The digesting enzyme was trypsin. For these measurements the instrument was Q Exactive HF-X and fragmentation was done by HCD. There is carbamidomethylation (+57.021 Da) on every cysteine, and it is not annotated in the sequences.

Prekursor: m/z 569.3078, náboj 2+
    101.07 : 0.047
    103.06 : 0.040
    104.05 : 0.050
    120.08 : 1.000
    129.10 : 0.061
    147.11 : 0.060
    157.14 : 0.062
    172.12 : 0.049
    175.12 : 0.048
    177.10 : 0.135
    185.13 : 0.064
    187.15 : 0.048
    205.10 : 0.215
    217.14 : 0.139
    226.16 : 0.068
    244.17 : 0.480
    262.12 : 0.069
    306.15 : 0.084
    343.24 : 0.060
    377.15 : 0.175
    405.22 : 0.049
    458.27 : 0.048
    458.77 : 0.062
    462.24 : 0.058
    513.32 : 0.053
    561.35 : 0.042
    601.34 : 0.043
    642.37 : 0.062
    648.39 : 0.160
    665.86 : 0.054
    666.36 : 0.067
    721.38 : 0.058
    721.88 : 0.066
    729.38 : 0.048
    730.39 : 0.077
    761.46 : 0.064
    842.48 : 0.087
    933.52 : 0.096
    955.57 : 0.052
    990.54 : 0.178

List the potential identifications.
FGGDISAFVPK [very high]

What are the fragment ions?
147.11  y1 +K
244.17  y2 +P
343.24  y3 +V
561.35  y5 +AF
761.46  y7 +IS
933.52  y9 +GD
990.54  y10 +G
205.10  b2 +FG
262.12  b3 +G
377.15  b4 +D
129.10  y1-H2O
226.16  y2-H2O
177.10  a2
306.15  int. SAF
405.22  int. SAFV
120.08  imm. F

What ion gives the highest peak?
The annotation at m/z 120.08 is imm. F, which stands for the immonium ion of phenylalanine.